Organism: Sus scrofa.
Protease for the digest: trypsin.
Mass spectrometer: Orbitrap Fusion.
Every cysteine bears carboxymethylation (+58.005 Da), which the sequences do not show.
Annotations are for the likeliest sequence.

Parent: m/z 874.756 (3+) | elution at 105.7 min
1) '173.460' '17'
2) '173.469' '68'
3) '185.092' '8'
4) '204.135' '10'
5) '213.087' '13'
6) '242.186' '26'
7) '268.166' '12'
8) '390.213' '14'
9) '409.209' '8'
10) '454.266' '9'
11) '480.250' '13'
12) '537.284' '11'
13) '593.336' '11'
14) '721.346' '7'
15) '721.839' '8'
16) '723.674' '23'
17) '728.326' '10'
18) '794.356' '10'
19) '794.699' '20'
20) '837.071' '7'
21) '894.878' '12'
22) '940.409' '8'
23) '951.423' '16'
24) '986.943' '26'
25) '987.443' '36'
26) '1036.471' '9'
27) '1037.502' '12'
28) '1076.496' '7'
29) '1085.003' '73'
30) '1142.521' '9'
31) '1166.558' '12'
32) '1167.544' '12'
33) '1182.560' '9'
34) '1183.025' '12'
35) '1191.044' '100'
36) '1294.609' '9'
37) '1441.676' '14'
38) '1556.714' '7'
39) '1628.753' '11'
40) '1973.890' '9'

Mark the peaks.
204.135 (y2), 390.213 (y3), 537.284 (y4), 1037.502 (y8), 1166.558 (y9), 1294.609 (y10), 1441.676 (y11), 721.346 (y11^2), 1556.714 (y12), 894.878 (y14^2), 951.423 (y15^2), 986.943 (y16^2), 1036.471 (y17^2), 1085.003 (y18^2), 1142.521 (y19^2), 1191.044 (y20^2), 242.186 (b2), 454.266 (b4), 1076.496 (y18-17^2), 185.092 (internal PD-28), 213.087 (internal PD), 268.166 (internal PVA), 409.209 (internal PDPV), 987.443 (y16^2 13C)

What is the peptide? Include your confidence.
  LKPDPVALCADFQEDEQKFWGK [very strong]

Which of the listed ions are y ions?
y2, y3, y4, y8, y9, y10, y11, y12, y14, y15, y16, y17, y18, y19 and y20.

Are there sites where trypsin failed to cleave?
The number of missed sites is 1: after K18.

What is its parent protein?
Albumin (ALB, P08835), residues 139 to 160 (not unique: other genes encoding it, 26).